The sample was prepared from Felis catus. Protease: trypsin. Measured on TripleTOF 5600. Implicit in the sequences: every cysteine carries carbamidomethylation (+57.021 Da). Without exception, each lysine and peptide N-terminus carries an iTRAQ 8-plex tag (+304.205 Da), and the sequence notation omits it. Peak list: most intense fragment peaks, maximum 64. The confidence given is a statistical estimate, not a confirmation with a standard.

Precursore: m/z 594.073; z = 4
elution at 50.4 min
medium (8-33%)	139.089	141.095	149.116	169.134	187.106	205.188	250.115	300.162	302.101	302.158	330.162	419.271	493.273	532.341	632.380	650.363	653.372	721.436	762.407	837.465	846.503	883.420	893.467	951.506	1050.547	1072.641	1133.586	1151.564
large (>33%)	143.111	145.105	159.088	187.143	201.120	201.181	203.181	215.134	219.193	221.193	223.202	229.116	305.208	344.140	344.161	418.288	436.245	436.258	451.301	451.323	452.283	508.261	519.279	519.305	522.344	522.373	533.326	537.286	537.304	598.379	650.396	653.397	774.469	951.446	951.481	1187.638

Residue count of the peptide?
The peptide is 16 residues long.

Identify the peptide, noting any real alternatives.
MTLADDVTLDDLIMAK (99%)

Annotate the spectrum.
302.101 = int(ADD); 436.258 = b1; 451.323 = y1; 519.305 = b2-18; 537.304 = b2; 632.380 = b3-18; 650.396 = b3; 653.372 = y9-18^2; 653.397 = y3; 721.436 = b4; 951.481 = b6; 1050.547 = b7; 1133.586 = b8-18

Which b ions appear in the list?
b1, b2, b3, b4, b6 and b7.